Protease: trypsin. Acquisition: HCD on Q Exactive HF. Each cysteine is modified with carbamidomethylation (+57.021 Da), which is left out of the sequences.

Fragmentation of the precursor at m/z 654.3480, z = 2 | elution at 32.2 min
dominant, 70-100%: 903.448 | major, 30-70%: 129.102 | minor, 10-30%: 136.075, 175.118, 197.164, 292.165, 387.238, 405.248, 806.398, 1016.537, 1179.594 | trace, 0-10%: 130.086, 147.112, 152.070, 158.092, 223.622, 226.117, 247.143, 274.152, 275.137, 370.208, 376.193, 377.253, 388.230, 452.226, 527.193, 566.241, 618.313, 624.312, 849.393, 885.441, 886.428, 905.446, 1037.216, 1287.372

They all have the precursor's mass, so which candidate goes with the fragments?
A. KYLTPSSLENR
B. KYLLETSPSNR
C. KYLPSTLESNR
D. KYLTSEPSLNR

KYLPSTLESNR, candidate C. b and y ions matched to peaks: 8 for A, 8 for B, 10 for C and 7 for D.

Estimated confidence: confident
Assigned peaks:
| m/z | ion |
|---|---|
| 903.448 | y8 |
| 1016.537 | y9 |
| 405.248 | b3 |
| 387.238 | b3-18 |
| 175.118 | y1 |
| 1179.594 | y10 |
| 136.075 | immonium Y |
| 806.398 | y7 |
| 292.165 | b2 |
| 376.193 | y3 |
| 377.253 | a3 |
| 274.152 | b2-18 |
| 158.092 | y1-17 |
| 275.137 | b2-17 |
| 885.441 | y8-18 |
| 886.428 | y8-17 |
| 618.313 | y5 |
| 452.226 | y8(2+) |